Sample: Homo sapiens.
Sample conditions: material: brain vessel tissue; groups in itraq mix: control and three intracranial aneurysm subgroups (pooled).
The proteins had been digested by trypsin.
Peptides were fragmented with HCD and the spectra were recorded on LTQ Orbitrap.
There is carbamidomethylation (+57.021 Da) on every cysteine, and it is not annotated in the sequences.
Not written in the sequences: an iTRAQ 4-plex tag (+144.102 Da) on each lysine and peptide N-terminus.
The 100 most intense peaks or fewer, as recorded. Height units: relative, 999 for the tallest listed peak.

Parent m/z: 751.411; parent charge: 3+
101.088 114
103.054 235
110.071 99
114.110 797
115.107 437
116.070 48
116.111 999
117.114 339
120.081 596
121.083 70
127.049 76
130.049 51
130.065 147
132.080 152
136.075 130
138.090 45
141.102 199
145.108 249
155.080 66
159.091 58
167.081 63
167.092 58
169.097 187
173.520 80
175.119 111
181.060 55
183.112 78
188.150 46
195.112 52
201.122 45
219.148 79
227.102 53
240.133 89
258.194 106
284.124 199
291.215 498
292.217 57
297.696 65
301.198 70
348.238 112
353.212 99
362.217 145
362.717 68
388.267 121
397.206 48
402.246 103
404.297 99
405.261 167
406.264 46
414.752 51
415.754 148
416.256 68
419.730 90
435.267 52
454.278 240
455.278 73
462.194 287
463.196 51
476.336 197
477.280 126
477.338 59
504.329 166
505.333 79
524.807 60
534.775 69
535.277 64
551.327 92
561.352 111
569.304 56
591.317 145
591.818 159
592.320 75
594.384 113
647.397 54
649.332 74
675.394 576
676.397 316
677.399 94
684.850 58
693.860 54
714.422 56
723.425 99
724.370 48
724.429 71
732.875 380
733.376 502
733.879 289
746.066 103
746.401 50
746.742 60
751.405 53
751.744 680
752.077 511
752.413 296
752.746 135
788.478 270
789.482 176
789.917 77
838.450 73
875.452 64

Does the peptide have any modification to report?
No, none to report.

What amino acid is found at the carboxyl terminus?
Arginine, R.

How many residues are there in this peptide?
A total of 17 residues.

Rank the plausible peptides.
LFVGNLPADITEDEFKR, 99%

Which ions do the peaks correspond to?
175.12: y1+
594.38: y3+
297.70: y3++
723.43: y4+
362.22: y4++
838.45: y5+
419.73: y5++
534.78: y7++
591.32: y8++
732.88: y11++
258.19: b1+
405.26: b2+
504.33: b3+
561.35: b4+
675.39: b5+
788.48: b6+
353.21: y4-H2O++
476.34: a3+
647.40: a5+
751.41: precursor+++
284.12: int. PAD
397.21: int. LPAD
120.08: Imm-F
145.11: cleaved tag
114.11: reporter ion
115.11: reporter ion
116.11: reporter ion
117.11: reporter ion
121.08: Imm-F 13C
362.72: y4++ 13C
406.26: b2+ 13C
477.34: a3+ 13C
505.33: b3+ 13C
535.28: y7++ 13C
591.82: y8++ 13C
592.32: y8++ 13C2
676.40: b5+ 13C
677.40: b5+ 13C2
724.43: y4+ 13C
733.38: y11++ 13C
733.88: y11++ 13C2
789.48: b6+ 13C

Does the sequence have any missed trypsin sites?
1; cleavage was missed after K16.